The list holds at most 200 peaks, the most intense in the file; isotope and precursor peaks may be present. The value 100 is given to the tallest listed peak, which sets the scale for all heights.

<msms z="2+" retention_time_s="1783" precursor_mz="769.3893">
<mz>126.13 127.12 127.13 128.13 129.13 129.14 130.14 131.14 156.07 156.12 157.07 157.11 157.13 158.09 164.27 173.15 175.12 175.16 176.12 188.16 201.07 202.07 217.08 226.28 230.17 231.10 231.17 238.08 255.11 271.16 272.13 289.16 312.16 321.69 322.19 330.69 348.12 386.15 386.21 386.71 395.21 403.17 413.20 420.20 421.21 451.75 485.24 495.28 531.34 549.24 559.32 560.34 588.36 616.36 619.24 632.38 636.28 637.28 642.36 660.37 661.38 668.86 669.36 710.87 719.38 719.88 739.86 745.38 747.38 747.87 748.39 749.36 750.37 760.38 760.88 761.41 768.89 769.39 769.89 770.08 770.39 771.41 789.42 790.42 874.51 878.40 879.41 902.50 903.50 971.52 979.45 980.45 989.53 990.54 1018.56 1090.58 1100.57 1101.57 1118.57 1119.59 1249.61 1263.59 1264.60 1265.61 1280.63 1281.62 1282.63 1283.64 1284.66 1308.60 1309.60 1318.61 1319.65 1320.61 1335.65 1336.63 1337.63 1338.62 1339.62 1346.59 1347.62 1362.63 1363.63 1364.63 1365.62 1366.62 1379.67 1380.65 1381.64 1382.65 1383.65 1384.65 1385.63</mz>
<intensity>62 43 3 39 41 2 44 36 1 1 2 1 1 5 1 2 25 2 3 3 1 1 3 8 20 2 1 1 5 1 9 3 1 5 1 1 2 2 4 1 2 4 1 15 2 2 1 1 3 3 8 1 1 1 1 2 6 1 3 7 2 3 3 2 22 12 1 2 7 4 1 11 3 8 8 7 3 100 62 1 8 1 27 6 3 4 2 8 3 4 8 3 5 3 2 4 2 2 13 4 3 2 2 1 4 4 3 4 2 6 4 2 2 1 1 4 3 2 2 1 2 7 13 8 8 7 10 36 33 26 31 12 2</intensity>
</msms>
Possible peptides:
#1 (tmt)-TK(succ)TEISEMNR	strong
Elemental formula: C60[13C]4H109N16[15N]O24S
Monoisotopic mass: 1536.7657 Da
Share of listed intensity explained: 66%
Bonds covered: 8 of 9
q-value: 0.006
Protein match: Keratin, type II cytoskeletal 8 (KRT8, P05787)
Species: Homo sapiens
Precursor neutral mass: 1536.764 Da
What each peak is: 126.13 is reporter ion; 127.12 is reporter ion; 127.13 is reporter ion; 128.13 is reporter ion; 129.13 is reporter ion; 129.14 is reporter ion; 130.14 is reporter ion; 131.14 is reporter ion; 157.11 is y1-H2O; 158.09 is y1-NH3; 175.12 is y1; 176.12 is y1 13C; 217.08 is int SE; 230.17 is whole tag; 231.10 is int TE; 231.17 is whole tag 13C; 272.13 is y2-NH3; 289.16 is y2; 348.12 is int SEM; 403.17 is y3-NH3; 420.20 is y3; 421.21 is y3 13C; 451.75 is b5^2; 495.28 is b6^2; 531.34 is a2; 549.24 is y4; 559.32 is b2; 619.24 is y5-NH3; 632.38 is a3; 636.28 is y5; 637.28 is y5 13C; 642.36 is b3-H2O; 660.37 is b3; 661.38 is b3 13C; 749.36 is y6; 750.37 is y6 13C; 760.38 is prec-H2O^2; 760.88 is prec-NH3^2; 769.39 is prec^2; 769.89 is prec^2 13C; 770.39 is prec^2 13C2; 771.41 is b4-H2O; 789.42 is b4; 790.42 is b4 13C; 874.51 is a5; 878.40 is y7; 879.41 is y7 13C; 902.50 is b5; 903.50 is b5 13C; 971.52 is b6-H2O; 979.45 is y8; 980.45 is y8 13C; 989.53 is b6; 990.54 is b6 13C; 1090.58 is a7; 1100.57 is b7-H2O; 1101.57 is b7-H2O 13C; 1118.57 is b7; 1119.59 is b7 13C; 1249.61 is b8

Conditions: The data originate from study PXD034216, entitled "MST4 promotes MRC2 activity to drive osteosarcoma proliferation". Sample origin: Homo sapiens. Conditions of this sample: strain: SaOS-2; material: osteosarcoma cells; tmt mix: MST4 overexpression and empty vector control, three replicates each. Enzymatic digestion was performed using trypsin. Measured on Orbitrap Fusion (HCD).